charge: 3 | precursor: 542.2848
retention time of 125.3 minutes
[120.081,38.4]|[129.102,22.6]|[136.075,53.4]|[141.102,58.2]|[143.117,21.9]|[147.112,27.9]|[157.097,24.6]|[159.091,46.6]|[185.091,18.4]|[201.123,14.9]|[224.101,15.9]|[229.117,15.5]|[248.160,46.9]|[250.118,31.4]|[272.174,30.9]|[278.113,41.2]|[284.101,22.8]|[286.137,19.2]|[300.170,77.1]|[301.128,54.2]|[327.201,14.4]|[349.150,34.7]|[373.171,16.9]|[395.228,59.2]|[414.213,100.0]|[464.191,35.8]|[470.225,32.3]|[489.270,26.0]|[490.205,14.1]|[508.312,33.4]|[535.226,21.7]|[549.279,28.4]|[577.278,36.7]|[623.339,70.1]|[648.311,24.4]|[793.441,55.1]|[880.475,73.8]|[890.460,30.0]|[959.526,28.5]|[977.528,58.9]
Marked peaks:
ion	m/z
imm F	120.081
y1-18	129.102
imm Y	136.075
y1	147.112
int. PS-28	157.097
imm W	159.091
int. PS	185.091
int. ID-28	201.123
int. ID	229.117
y2	248.160
int. NY-28	250.118
a2	272.174
int. NY	278.113
int. GID	286.137
b2	300.170
int. WN	301.128
int. NYA	349.150
int. SGID	373.171
y3	395.228
b3	414.213
int. WNY	464.191
int. PSGID	470.225
y9^2+	489.270
y4	508.312
int. WNYA	535.226
a4	549.279
b4	577.278
y5	623.339
b5	648.311
y7	793.441
y8	880.475
y9-18	959.526
y9	977.528
Best match: IWNYAPSGIDIFTK, very strong
Modified residues: none; Monoisotopic mass: 1623.8297 Da; Error: +1.8 ppm; Intensity explained: 88%; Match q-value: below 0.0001; From protein: Ceruloplasmin (CP, P00450); Observed mass: 1623.833 Da; Termini: one end was not made by the enzyme

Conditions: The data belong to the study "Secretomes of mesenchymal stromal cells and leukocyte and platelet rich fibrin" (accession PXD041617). Organism(s): Homo sapiens. Conditions of this sample: material: L-PRF conditioned medium; extract: conditioned medium, 3 kDa ultrafiltration. Peptides were produced with trypsin as the protease. MS instrument: LTQ Orbitrap Elite | fragmentation: HCD.